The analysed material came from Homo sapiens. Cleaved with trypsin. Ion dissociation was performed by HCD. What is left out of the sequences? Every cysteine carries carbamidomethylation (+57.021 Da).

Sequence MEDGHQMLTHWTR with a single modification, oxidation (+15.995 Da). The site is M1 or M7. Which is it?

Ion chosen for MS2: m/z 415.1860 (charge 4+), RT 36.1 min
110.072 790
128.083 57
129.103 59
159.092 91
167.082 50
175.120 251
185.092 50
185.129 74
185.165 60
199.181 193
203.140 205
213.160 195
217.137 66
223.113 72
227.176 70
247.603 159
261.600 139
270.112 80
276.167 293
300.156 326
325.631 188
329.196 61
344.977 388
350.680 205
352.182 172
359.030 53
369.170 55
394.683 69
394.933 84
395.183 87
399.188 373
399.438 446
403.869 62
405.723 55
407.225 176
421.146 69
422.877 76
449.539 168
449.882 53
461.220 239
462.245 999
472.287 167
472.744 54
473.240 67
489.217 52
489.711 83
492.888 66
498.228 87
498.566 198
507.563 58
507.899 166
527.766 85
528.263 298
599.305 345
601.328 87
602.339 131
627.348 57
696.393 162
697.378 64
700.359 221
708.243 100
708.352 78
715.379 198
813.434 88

Modified at M1: M(+15.99)EDGHQMLTHWTR. The ion evidence from y9+++ at 403.869, y10+++ at 422.877 and y11+++ at 461.220 matches a modified M1 and not a modification on M7.

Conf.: strong, 85%
Alternatives: MEDGHQM(+15.99)LTHWTR [very weak, 15%]
Peak identities for the first candidate: immonium H (110.072), immonium W (159.092), y1+ (175.120), y3-NH3++ (223.113), y2+ (276.167), y4++ (300.156), y5++ (350.680), precursor-CH4SO++++ (399.188), precursor-CH4SO++++ isotope (399.438), y9+++ (403.869), y6++ (407.225), y10+++ (422.877), y11+++ (461.220), y3+ (462.245), y7++ (472.744), y8-H2O++ (527.766), y8-NH3++ (528.263), y4+ (599.305), y5+ (700.359), y6+ (813.434)